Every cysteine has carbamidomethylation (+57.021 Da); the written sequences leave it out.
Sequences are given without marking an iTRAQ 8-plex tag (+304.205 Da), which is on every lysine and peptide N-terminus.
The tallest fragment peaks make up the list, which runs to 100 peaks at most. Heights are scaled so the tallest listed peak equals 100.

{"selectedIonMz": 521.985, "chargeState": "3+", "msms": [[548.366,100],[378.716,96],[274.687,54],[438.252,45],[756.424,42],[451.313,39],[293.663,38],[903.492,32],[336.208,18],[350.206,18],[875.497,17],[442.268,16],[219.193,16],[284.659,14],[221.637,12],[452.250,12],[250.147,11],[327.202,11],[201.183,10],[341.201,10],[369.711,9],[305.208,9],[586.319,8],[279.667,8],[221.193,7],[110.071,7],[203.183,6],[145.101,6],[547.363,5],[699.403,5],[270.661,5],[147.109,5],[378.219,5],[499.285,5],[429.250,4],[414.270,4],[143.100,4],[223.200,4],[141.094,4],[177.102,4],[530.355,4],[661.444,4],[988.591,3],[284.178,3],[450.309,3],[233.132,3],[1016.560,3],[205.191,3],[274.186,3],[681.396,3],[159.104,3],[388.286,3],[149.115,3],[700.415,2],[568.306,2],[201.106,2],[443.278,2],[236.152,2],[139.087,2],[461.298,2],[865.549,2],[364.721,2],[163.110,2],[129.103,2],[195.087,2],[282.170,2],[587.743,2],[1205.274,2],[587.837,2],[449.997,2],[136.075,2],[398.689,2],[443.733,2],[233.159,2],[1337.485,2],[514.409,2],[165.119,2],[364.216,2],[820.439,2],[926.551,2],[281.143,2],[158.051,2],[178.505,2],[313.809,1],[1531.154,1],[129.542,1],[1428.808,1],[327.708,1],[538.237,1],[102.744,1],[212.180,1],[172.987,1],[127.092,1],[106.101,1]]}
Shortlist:
1. HGSLGFLPK - 99%
Mods: only the fixed ones; Calculated mass: 1562.9394 Da; Share of listed intensity explained: 69%; Bonds covered: 8 of 8
Fragment assignments: {"110.071": "immonium H", "221.637": "b1²⁺", "250.147": "b2²⁺", "274.687": "y2²⁺", "284.659": "b3-H2O²⁺", "293.663": "b3²⁺", "305.208": "tag ion", "341.201": "b4-H2O²⁺", "350.206": "b4²⁺", "369.711": "b5-H2O²⁺", "378.716": "b5²⁺", "414.270": "a1", "442.268": "b1", "443.278": "b1 13C", "451.313": "y1", "452.250": "b6²⁺", "499.285": "b2", "530.355": "y2-H2O", "548.366": "y2", "568.306": "b3-H2O", "586.319": "b3", "661.444": "y3", "681.396": "b4-H2O", "699.403": "b4", "700.415": "b4 13C", "756.424": "b5", "875.497": "a6", "903.492": "b6"}

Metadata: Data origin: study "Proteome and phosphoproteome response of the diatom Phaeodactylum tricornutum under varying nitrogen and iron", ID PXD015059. The specimen is from Phaeodactylum tricornutum. Sample conditions: material: cells; fraction: fraction 2. The instrument was LTQ Orbitrap Velos.